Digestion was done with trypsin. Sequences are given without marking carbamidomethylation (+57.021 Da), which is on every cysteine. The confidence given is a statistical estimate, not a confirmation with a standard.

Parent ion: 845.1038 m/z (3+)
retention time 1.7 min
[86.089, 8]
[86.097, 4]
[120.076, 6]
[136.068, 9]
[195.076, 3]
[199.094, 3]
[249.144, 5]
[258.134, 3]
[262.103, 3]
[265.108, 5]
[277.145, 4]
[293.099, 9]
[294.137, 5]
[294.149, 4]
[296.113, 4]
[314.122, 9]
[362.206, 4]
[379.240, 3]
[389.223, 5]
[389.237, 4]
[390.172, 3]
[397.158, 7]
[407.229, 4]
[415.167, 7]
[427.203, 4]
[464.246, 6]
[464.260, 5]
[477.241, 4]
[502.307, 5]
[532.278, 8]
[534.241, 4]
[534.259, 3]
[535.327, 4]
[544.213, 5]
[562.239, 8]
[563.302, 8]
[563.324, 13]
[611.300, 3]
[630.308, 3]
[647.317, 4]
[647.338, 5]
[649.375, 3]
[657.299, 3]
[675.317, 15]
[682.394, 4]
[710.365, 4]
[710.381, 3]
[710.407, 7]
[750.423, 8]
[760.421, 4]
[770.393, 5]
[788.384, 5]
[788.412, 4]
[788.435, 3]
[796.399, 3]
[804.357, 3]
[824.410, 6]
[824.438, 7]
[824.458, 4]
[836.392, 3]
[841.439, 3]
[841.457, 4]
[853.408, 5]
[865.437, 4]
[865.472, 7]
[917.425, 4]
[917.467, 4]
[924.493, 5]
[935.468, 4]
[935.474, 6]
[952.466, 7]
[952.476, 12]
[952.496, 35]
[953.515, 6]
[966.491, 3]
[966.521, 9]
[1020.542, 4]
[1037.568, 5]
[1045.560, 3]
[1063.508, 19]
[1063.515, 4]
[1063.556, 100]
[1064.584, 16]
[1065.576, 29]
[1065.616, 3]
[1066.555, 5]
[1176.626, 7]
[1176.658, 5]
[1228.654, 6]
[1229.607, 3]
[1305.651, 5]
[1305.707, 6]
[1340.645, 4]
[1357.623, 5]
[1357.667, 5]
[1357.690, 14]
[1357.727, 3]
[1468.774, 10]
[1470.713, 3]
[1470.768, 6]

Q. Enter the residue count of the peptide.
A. It has 22 residues.

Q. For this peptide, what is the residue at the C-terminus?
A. Lysine, K.

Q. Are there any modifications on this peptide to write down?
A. Modifications to report: none.

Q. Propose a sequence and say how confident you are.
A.
1) VGHLGVFNQIYEIPTDTFLLEK (prob. 99%)

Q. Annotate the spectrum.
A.
389.24 → y3
865.47 → y7
966.52 → y8
1063.56 → y9
532.28 → y9++
1176.66 → y10
1305.71 → y11
1468.77 → y12
464.26 → b5
563.32 → b6
710.41 → b7
824.44 → b8
952.50 → b9
1065.58 → b10
1228.65 → b11
1357.69 → b12
1470.77 → b13
1045.56 → y9-H2O
389.22 → b4-H2O
935.47 → b9-NH3
1340.65 → b12-NH3
362.21 → int(TFL)
86.10 → L/I immonium